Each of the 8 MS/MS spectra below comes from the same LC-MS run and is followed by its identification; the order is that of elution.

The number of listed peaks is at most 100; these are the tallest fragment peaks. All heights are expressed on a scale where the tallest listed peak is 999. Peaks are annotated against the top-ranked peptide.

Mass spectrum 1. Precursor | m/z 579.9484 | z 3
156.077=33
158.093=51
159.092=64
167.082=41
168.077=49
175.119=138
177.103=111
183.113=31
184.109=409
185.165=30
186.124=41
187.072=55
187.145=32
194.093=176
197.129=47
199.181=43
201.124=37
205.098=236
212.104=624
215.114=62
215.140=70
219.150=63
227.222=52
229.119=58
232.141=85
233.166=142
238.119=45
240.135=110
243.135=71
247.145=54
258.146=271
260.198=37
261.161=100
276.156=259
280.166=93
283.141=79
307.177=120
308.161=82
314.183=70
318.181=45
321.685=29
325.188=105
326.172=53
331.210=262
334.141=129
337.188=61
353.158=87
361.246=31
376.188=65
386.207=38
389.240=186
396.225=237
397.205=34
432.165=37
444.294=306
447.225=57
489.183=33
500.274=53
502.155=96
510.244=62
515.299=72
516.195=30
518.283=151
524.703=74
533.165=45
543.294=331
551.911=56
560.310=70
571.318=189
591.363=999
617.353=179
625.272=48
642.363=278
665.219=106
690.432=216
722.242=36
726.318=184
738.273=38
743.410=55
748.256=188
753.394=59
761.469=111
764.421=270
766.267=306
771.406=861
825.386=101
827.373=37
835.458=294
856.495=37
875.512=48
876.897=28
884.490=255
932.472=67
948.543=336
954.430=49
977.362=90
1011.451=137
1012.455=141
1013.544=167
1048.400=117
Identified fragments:
mz,ion
175.119,y1
232.141,y2
331.210,y3
444.294,y4
591.363,y5
690.432,y6
761.469,y7
875.512,y8
353.158,b3
502.155,b4
665.219,b5
766.267,b6
432.165,b7++
977.362,b8
489.183,b8++
1048.400,b9
524.703,b9++
158.093,y1-NH3
215.114,y2-NH3
314.183,y3-NH3
168.077,b3-H2O++
748.256,b6-H2O
516.195,b9-NH3++
738.273,a6
283.141,int(PNA)
318.181,int(AVF)
642.363,int(PNAVFI)
Best hit: NTHC[+45.9877]YTPNAVFIVGR
Confidence in the match: strong, 90%
Could also be: none in contention

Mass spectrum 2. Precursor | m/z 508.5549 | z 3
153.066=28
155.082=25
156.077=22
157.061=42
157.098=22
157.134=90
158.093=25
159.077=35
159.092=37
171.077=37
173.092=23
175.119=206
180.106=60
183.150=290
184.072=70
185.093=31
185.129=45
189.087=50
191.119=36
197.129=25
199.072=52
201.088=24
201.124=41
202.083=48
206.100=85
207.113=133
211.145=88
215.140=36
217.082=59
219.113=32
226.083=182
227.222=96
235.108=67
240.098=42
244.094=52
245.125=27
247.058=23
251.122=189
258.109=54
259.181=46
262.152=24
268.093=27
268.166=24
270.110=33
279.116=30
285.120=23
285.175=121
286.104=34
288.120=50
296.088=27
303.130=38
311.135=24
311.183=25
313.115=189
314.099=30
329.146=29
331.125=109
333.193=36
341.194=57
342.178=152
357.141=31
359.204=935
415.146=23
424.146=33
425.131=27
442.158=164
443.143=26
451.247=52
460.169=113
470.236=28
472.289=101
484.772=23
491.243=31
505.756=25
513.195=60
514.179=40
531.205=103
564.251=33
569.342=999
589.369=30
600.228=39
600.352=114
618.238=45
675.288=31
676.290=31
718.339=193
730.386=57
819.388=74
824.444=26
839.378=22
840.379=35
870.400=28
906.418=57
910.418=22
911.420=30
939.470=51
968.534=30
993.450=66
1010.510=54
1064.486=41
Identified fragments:
mz,ion
175.119,y1
262.152,y2
359.204,y3
180.106,y3++
472.289,y4
569.342,y5
285.175,y5++
718.339,y6
819.388,y7
906.418,y8
993.450,y9
1064.486,y10
244.094,b2
331.125,b3
460.169,b4
531.205,b5
618.238,b6
158.093,y1-NH3
245.125,y2-NH3
341.194,y3-H2O
342.178,y3-NH3
226.083,b2-H2O
313.115,b3-H2O
314.099,b3-NH3
442.158,b4-H2O
443.143,b4-NH3
513.195,b5-H2O
514.179,b5-NH3
600.228,b6-H2O
303.130,a3
157.098,int(PS-CO)
159.077,int(AS)
171.077,int(ST-H2O)
173.092,int(EA-CO)
183.150,int(PI-CO)
184.072,int(NS-H2O)
185.093,int(PS)
189.087,int(ST)
199.072,int(SE-H2O)
201.088,int(EA)
202.083,int(NS)
211.145,int(PI)
217.082,int(SE)
247.058,int(C[+45.9877]P)
270.110,int(SEA-H2O)
288.120,int(SEA)
Best hit: [+42.0106]-SNSEASSTC[+45.9877]PIPSR
Confidence in the match: strong, 90%
Could also be: none in contention

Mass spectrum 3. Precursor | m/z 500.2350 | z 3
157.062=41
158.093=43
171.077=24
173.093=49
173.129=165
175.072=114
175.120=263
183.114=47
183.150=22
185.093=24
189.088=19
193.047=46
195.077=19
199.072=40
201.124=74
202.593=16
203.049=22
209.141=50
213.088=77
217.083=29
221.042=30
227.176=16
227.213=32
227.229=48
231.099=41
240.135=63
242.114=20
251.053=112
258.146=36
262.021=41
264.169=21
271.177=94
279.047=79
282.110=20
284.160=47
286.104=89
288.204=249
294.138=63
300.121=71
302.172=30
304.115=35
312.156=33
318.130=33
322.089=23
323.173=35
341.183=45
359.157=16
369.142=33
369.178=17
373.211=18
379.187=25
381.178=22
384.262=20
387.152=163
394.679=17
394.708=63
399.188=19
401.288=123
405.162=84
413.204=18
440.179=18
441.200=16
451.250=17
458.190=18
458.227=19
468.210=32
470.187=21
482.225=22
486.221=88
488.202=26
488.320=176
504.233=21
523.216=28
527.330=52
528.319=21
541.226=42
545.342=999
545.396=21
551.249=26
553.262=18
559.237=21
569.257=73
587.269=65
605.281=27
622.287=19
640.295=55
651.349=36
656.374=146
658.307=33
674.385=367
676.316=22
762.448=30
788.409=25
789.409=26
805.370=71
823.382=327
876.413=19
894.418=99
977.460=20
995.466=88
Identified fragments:
mz,ion
175.120,y1
288.204,y2
401.288,y3
488.320,y4
545.342,y5
674.385,y6
823.382,y7
894.418,y8
995.466,y9
175.072,b2
304.115,b3
405.162,b4
504.233,b5
605.281,b6
676.316,b7
158.093,y1-NH3
271.177,y2-NH3
384.262,y3-NH3
527.330,y5-H2O
528.319,y5-NH3
264.169,y5-H2O++
656.374,y6-H2O
805.370,y7-H2O
876.413,y8-H2O
977.460,y9-H2O
157.062,b2-H2O
286.104,b3-H2O
387.152,b4-H2O
486.221,b5-H2O
587.269,b6-H2O
658.307,b7-H2O
173.093,int(TA)
173.129,int(TV-CO)
183.114,int(TV-H2O)
189.088,int(SE-CO)
193.047,int(AC[+45.9877]-CO)
199.072,int(SE-H2O)
201.124,int(TV)
213.088,int(ET-H2O)
217.083,int(SE)
221.042,int(AC[+45.9877])
227.176,int(IL)
231.099,int(ET)
240.135,int(GSI-H2O)
251.053,int(C[+45.9877]E-CO)
258.146,int(GSI)
279.047,int(C[+45.9877]E)
284.160,int(TVT-H2O)
300.121,int(SET-H2O)
302.172,int(TVT)
318.130,int(SET)
322.089,int(TAC[+45.9877])
373.211,int(TVTA)
Best hit: SSETVTAC[+45.9877]EGSILR
Confidence in the match: strong, 90%
Could also be: none in contention

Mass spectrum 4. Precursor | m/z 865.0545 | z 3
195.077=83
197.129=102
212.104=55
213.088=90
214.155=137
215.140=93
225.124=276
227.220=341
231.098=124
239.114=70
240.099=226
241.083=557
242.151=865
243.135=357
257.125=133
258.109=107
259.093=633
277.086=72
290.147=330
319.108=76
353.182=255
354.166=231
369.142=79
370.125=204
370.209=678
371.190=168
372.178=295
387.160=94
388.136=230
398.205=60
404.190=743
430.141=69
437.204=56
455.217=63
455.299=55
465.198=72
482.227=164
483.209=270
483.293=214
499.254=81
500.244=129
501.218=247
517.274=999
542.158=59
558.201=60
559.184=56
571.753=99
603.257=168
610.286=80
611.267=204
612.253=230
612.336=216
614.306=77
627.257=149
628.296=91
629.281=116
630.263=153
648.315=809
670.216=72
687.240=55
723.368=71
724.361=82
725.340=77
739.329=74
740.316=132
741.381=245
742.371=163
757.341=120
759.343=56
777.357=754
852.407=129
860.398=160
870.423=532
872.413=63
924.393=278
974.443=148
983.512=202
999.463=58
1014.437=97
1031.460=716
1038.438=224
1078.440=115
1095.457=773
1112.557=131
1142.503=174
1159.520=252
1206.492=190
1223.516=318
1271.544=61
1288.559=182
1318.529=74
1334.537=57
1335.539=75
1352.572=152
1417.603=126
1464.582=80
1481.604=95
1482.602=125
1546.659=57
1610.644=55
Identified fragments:
mz,ion
290.147,y2
404.190,y3
517.274,y4
648.315,y5
777.357,y6
924.393,y7
1038.438,y8
1095.457,y9
1223.516,y10
1352.572,y11
1481.604,y12
1610.644,y13
242.151,b2
370.209,b3
483.293,b4
612.336,b5
741.381,b6
870.423,b7
983.512,b8
1112.557,b9
387.160,y3-NH3
500.244,y4-NH3
759.343,y6-H2O
860.398,y7-CH4SO
974.443,y8-CH4SO
1031.460,y9-CH4SO
1078.440,y9-NH3
1159.520,y10-CH4SO
1206.492,y10-NH3
603.257,y10-H2O++
1288.559,y11-CH4SO
1335.539,y11-NH3
1417.603,y12-CH4SO
1464.582,y12-NH3
225.124,b2-NH3
353.182,b3-NH3
723.368,b6-H2O
852.407,b7-H2O
214.155,a2
455.299,a4
215.140,int(LE-CO)
231.098,int(EE-CO)
240.099,int(EQ-H2O)
241.083,int(EE-H2O)
243.135,int(LE)
257.125,int(QQ)
258.109,int(EQ)
259.093,int(EE)
277.086,int(M[+15.9949]E)
319.108,int(GNM[+15.9949])
354.166,int(LEE-H2O)
370.125,int(EEE-H2O)
372.178,int(LEE)
388.136,int(EEE)
499.254,int(QQLE)
501.218,int(LEEE)
1482.602,y12 isotope
Best hit: IQQLEEELEEEQGNM[+15.9949]EMLNDR
Confidence in the match: very strong, 99%
Could also be: none in contention
Modified residues: oxidation on M15 | Calculated mass: 2592.1320 Da | Error: +3.7 ppm | Cleavages seen: 18 of 20 | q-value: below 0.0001 | Order taken from the database: I1-Q2, D20-R21

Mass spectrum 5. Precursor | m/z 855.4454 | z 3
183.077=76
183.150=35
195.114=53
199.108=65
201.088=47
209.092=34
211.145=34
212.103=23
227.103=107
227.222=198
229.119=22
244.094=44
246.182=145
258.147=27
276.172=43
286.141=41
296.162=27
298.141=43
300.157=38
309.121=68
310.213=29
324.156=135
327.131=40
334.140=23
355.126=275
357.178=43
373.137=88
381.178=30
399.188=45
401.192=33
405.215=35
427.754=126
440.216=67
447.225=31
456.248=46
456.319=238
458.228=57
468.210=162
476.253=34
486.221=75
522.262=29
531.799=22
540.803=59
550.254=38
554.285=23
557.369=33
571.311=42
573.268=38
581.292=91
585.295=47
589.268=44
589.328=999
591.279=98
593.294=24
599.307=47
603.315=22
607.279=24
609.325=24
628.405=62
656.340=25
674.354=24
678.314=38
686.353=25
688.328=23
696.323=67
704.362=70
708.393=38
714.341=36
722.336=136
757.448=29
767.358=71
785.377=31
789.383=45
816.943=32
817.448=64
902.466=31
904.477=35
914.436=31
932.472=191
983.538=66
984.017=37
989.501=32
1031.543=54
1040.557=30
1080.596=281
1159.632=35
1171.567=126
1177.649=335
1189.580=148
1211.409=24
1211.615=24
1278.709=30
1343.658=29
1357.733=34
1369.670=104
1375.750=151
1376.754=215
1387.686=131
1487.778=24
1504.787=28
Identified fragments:
mz,ion
246.182,y2
456.319,y4
557.369,y5
628.405,y6
757.448,y7
427.754,y8++
983.538,y9
1080.596,y10
540.803,y10++
1177.649,y11
589.328,y11++
1278.709,y12
1375.750,y13
1504.787,y14
816.943,y15++
201.088,b2
373.137,b4
486.221,b5
599.307,b6
785.377,b8
1189.580,b11
1387.686,b13
531.799,y10-H2O++
1159.632,y11-H2O
1357.733,y13-H2O
1487.778,y14-NH3
1031.543,y19-NH3++
183.077,b2-H2O
355.126,b4-H2O
468.210,b5-H2O
581.292,b6-H2O
696.323,b7-H2O
767.358,b8-H2O
914.436,b9-H2O
522.262,b10-NH3++
1171.567,b11-H2O
1369.670,b13-H2O
458.228,a5
571.311,a6
183.150,int(PI-CO)
195.114,int(PP)
199.108,int(PT)
209.092,int(EP-H2O)
211.145,int(PI)
227.103,int(EP)
229.119,int(DL)
244.094,int(AGD)
258.147,int(KE)
276.172,int(FK)
286.141,int(GDL)
296.162,int(PTP)
298.141,int(PEA)
300.157,int(LDA)
310.213,int(PIV)
324.156,int(PPE)
334.140,int(DAF)
357.178,int(AGDL)
399.188,int(PEAT)
405.215,int(FKE)
447.225,int(LDAF)
456.248,int(KEPT)
476.253,int(AFKE)
550.254,int(PPEPE)
609.325,int(PEATPI)
1376.754,y13 isotope
Best hit: EAGDLLDAFKEPTPPEPEATPIVK
Confidence in the match: very strong, 99%
Could also be: none in contention
Modified residues: none | Calculated mass: 2563.3058 Da | Error: +3.4 ppm | Cleavages seen: 18 of 23 | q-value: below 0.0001 | Order taken from the database: E1-A2, G3-D4, D7-A8, P21-I22, V23-K24

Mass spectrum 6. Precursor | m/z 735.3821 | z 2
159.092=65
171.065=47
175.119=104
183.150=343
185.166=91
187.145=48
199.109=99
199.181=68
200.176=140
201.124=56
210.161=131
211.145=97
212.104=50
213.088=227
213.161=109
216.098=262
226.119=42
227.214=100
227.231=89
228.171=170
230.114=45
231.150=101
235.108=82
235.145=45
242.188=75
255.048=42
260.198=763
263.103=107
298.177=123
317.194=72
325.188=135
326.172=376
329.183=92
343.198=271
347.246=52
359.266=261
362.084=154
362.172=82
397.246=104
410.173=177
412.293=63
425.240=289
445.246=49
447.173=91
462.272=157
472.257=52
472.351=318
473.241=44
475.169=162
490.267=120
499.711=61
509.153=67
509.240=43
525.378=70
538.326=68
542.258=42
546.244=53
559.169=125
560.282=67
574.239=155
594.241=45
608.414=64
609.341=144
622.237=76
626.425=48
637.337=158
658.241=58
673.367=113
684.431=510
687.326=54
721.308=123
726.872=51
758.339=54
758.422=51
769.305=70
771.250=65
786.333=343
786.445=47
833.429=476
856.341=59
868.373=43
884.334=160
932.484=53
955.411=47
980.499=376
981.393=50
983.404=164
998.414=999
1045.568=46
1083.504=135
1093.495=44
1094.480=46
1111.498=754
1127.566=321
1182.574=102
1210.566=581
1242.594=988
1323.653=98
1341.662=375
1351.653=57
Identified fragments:
mz,ion
260.198,y2
359.266,y3
472.351,y4
684.431,y6
833.429,y7
980.499,y8
1127.566,y9
1242.594,y10
1341.662,y11
228.171,b2
343.198,b3
490.267,b4
637.337,b5
786.333,b6
998.414,b8
499.711,b8++
1111.498,b9
1210.566,b10
1323.653,b11
242.188,y2-H2O
210.161,b2-H2O
211.145,b2-NH3
325.188,b3-H2O
326.172,b3-NH3
472.257,b4-H2O
473.241,b4-NH3
769.305,b6-NH3
981.393,b8-NH3
1093.495,b9-H2O
1094.480,b9-NH3
200.176,a2
462.272,a4
609.341,a5
758.339,a6
1083.504,a9
1182.574,a10
726.872,precursor-NH3++
185.166,int(IV-CO)
213.088,int(PD)
213.161,int(IV)
235.108,int(DF-CO)
263.103,int(DF)
362.084,int(C[+45.9877]PD)
362.172,int(VDF)
410.173,int(DFF)
425.240,int(PDIV)
475.169,int(C[+45.9877]PDI)
509.153,int(FC[+45.9877]PD)
509.240,int(VDFF)
538.326,int(PDIVI)
559.169,int(DFFC[+45.9877])
Best hit: KVDFFC[+45.9877]PDIVIK
Confidence in the match: strong, 90%
Could also be: none in contention

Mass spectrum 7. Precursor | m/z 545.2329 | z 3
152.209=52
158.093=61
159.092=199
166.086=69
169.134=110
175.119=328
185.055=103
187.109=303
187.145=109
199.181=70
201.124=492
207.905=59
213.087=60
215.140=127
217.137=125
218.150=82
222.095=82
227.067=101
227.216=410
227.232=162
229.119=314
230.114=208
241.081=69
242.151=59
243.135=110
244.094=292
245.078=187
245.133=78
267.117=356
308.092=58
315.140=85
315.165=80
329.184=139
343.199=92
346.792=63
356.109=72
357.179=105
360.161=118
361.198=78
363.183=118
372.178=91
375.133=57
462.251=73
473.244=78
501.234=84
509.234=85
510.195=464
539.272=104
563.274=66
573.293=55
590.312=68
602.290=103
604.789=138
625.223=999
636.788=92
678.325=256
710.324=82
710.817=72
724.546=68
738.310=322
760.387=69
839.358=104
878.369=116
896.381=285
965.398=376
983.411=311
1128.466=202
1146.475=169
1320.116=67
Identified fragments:
mz,ion
175.119,y1
361.198,y2
510.195,y3
625.223,y4
839.358,y6
983.411,y8
1146.475,y9
244.094,b3
357.179,b4
738.310,b7
896.381,b9
158.093,y1-NH3
965.398,y8-H2O
1128.466,y9-H2O
878.369,b9-H2O
329.184,a4
710.324,a7
187.145,int(TI-CO)
201.124,int(DI-CO)
215.140,int(TI)
217.137,int(IM-CO)
229.119,int(DI)
245.133,int(IM)
360.161,int(DIM)
159.092,imm W
Best hit: GADIMYSGTIDC[+45.9877]WR
Confidence in the match: strong, 90%
Could also be: none in contention

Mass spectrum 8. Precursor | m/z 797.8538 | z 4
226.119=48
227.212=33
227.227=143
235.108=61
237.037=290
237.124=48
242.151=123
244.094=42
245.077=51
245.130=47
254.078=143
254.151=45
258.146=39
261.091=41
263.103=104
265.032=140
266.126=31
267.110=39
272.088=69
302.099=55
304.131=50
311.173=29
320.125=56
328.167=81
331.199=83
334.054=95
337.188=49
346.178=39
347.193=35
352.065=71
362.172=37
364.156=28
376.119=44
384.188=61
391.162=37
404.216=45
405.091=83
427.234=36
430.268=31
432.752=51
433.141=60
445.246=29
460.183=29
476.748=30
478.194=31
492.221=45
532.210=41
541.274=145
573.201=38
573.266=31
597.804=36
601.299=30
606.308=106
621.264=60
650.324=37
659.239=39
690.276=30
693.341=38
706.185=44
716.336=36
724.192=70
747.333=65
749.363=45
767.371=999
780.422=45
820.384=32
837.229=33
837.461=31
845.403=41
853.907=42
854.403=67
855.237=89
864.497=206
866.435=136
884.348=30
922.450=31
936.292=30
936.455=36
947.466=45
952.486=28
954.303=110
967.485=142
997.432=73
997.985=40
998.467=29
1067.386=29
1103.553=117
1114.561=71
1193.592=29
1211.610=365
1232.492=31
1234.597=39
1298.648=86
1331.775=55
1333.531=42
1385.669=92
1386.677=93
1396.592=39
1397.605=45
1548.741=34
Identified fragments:
mz,ion
404.216,y3
541.274,y4
767.371,y6
384.188,y6++
866.435,y7
967.485,y8
1114.561,y9
1211.610,y10
606.308,y10++
1298.648,y11
1385.669,y12
693.341,y12++
1548.741,y13
853.907,y15++
265.032,b2
352.065,b3
724.192,b7
855.237,b8
954.303,b9
1067.386,b10
258.146,y2-H2O
749.363,y6-H2O
1193.592,y10-H2O
845.403,y15-NH3++
334.054,b3-H2O
405.091,b4-H2O
706.185,b7-H2O
837.229,b8-H2O
936.292,b9-H2O
237.037,a2
242.151,int(LQ)
244.094,int(AGD)
245.077,int(DE)
245.130,int(PF)
261.091,int(EM)
266.126,int(HQ)
267.110,int(EH)
302.099,int(GDE)
328.167,int(PFT-H2O)
346.178,int(PFT)
376.119,int(DEM)
433.141,int(GDEM)
445.246,int(PFTV)
492.221,int(PEHQ)
621.264,int(PEHQE)
854.403,y15++ isotope
1386.677,y12 isotope
Best hit: DC[+45.9877]SAGDEMVLQSSLGTYSSPFTVPEHQEK
Confidence in the match: strong, 90%
Could also be: none in contention

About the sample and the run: The sample was obtained from Danio rerio. Enzymatic digestion was performed using trypsin. Note that fragmentation was by HCD.